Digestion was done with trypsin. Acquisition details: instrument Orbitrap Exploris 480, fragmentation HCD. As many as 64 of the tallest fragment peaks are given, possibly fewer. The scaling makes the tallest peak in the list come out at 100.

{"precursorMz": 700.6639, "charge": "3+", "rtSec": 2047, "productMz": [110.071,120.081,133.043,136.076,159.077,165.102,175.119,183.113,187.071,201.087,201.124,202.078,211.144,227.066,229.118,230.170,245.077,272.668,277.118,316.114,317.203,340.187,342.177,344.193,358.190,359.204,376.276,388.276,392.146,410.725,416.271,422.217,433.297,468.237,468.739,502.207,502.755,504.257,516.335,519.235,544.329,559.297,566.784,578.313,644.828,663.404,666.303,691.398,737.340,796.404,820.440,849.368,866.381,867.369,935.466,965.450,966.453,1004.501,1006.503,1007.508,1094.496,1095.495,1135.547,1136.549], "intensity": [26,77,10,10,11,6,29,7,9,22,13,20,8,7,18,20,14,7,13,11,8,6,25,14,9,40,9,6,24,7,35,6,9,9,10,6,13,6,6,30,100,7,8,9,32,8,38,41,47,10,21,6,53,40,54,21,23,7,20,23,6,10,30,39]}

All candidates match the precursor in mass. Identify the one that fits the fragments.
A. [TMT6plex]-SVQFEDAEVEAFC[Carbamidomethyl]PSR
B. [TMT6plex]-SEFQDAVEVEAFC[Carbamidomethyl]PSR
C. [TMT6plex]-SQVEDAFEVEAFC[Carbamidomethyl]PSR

Answer: A
Match counts for b and y ions: 16 for A, 11 for B and 12 for C.

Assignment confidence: probable
Peak assignments: b3 at 544.329, immonium F at 120.081, b6 at 935.466, y7 at 866.381, y6 at 737.340, b4 at 691.398, y3 at 359.204, b8 isotope at 1136.549, y5 at 666.303, b2 at 416.271, y4 at 519.235, b8 at 1135.547, y1 at 175.119, y3-NH3 at 342.177, int. FED at 392.146, y8 isotope at 966.453, b7 isotope at 1007.508, int. AE at 201.087, y8 at 965.450, b5 at 820.440, intact tag at 230.170, b7 at 1006.503, int. EV at 229.118, int. ED at 245.077, int. EV-CO at 201.124, int. FE at 277.118, int. EDA at 316.114, int. DA-CO at 159.077, immonium C(cam) at 133.043, int. DA at 187.071, a4 at 663.404, b1 at 317.203, int. ED-H2O at 227.066, y4-NH3 at 502.207, y9 at 1094.496, a3 at 516.335, a2 at 388.276